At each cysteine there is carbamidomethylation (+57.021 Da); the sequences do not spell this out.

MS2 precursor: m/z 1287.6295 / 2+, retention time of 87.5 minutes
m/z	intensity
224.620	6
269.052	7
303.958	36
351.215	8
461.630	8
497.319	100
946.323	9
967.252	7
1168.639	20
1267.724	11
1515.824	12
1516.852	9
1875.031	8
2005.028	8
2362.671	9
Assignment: FMEYEMDLTFVGVVGMLDPPRK
Chance of being right: 60%
Assigned peaks: 497.319 (y4) | 1168.639 (y11) | 1267.724 (y12 +V) | 1515.824 (y14 +TF) | 946.323 (b7)

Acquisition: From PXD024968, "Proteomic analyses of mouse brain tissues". Species of origin: Mus musculus. Digestion was done with trypsin. Instrument: Q Exactive HF; fragmentation: HCD.